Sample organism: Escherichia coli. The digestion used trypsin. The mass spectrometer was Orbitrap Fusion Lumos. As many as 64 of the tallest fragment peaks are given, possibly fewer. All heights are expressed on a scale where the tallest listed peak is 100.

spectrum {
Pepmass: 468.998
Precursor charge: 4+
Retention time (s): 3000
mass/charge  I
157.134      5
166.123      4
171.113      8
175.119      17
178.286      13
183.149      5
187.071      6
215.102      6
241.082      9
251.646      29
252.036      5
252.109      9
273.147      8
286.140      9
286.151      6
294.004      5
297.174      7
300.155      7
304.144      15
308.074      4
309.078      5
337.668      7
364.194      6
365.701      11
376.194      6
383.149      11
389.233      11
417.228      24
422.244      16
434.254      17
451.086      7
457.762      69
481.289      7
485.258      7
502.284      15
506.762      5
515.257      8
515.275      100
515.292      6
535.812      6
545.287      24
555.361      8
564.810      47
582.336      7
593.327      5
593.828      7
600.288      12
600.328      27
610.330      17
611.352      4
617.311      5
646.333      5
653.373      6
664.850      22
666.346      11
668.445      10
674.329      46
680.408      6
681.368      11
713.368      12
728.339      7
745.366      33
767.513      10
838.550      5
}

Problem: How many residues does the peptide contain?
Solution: Residues: 16.

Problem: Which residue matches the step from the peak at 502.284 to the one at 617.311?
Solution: The match is aspartate (D): gap 115.027, residue mass 115.027.

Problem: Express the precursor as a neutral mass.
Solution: Neutral mass = 4 × (m/z − 1.00728) = 1871.963 Da.

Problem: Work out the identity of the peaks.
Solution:
  175.119 y1 +R
  502.284 y4 +NGR
  251.646 y4^2
  617.311 y5 +D
  365.701 y6^2 +L
  422.244 y7^2 +L
  457.762 y8^2 +A
  515.275 y9^2 +D
  564.810 y10^2 +V
  600.328 y11^2 +A
  664.850 y12^2 +E
  304.144 b2 +RM[Oxidation]
  417.228 b3 +L
  545.287 b4 +Q
  273.147 b4^2
  674.329 b5 +E
  337.668 b5^2
  745.366 b6 +A
  485.258 y4-NH3
  600.288 y5-NH3
  300.155 y5-H2O^2
  713.368 y6-NH3
  506.762 y9-NH3^2
  481.289 b4-CH4SO
  610.330 b5-CH4SO
  681.368 b6-CH4SO
  728.339 b6-NH3
  389.233 a3
  646.333 a5
  171.113 int. AV
  187.071 int. DA
  215.102 int. VD
  286.140 int. AVD

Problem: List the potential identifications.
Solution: RM[Oxidation]LQEAVDALLDNGRR (very high, 99%)